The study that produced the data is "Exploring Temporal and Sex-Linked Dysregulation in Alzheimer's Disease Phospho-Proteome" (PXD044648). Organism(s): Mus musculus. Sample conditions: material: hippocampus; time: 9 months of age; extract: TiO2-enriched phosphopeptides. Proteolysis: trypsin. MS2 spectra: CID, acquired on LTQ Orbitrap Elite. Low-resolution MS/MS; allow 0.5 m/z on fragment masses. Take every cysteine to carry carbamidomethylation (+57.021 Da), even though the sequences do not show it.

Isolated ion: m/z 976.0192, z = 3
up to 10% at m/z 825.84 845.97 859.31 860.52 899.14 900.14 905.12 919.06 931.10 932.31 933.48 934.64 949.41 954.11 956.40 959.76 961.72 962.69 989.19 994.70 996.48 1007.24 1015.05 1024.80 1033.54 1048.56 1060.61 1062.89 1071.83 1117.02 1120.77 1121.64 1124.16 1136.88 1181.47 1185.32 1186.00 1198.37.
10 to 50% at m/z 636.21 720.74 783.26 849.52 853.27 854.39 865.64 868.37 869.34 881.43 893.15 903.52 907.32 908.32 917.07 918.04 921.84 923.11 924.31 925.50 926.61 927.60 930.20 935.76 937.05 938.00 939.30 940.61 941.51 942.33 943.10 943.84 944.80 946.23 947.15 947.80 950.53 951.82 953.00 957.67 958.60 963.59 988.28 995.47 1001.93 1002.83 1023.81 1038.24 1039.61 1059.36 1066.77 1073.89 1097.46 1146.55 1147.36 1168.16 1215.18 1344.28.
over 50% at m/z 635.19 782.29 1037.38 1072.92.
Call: AQNS[+79.9663]T[+79.9663]DS[+79.9663]AAEEEEEAEAAAFPEAYR, 0.75
Peak identities: y5 at 635.19; y5 M+1 at 636.21; y6 at 782.29; y6 M+1 at 783.26; y7 at 853.27; y7 M+1 at 854.39; y8-NH3 at 907.32; y8 at 924.31; y8 M+1 at 925.50; precursor-H3PO4^3 at 943.84; b17-H3PO4^2 at 953.00; y17^2 at 956.40; b18-H3PO4^2 at 988.28; y9 at 995.47; y9 M+1 at 996.48; b8 at 1015.05; b19-H3PO4^2 at 1023.81; b18^2 at 1037.38; b19^2 at 1072.92; b20-H3PO4^2 at 1097.46; b10 at 1215.18; b11 at 1344.28